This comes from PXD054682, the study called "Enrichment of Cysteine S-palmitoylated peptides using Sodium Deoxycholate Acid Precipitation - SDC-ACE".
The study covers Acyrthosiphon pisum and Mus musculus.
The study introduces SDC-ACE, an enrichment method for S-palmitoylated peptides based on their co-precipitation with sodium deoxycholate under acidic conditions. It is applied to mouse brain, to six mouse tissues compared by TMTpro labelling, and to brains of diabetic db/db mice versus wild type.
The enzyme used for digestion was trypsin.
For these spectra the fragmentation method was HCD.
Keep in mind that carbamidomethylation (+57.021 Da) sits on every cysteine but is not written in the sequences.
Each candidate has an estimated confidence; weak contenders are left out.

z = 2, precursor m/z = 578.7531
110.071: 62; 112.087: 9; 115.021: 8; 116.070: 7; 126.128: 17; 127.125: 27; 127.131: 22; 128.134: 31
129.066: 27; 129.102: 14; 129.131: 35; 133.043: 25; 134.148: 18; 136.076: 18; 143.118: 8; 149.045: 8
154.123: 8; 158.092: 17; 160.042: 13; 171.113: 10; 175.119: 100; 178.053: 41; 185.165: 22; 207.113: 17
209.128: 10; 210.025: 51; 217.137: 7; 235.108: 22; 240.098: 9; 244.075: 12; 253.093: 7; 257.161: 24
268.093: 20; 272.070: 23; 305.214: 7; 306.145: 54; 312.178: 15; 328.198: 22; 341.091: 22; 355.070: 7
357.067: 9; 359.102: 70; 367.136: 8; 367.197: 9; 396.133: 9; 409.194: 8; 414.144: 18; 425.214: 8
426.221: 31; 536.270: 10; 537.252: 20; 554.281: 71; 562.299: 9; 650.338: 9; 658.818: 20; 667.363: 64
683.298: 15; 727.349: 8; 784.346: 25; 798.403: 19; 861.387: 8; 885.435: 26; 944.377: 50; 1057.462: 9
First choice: (-17.03)-QCSMIQNHR
Chance of being right: 99%
PTMs: cyclisation to pyroglutamate on the N-terminus
Formula: C45H73N17O15S2
Monoisotopic mass: 1155.4913 Da
Precursor mass error: +0.3 ppm
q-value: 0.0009
Protein match: Leucine-rich repeat transmembrane neuronal protein 2 (Lrrtm2, Q8BGA3)
Position in protein: 456-464
Protein's organism: Mus musculus
Measured neutral mass: 1155.492 Da
Order not shown by the fragments: Q1-C2
Peak labels: y1 175.119; y2 312.178; y3 426.221; y4 554.281; y5 667.363; y6 798.403; y7 885.435; b2 272.070; b3 359.102; y1-NH3 158.092; y3-NH3 409.194; y4-H2O 536.270; y4-NH3 537.252; y5-NH3 650.338; b3-H2O 341.091; a2 244.075; H immonium 110.071; R-NH3 immonium 112.087; C(cam) immonium 133.043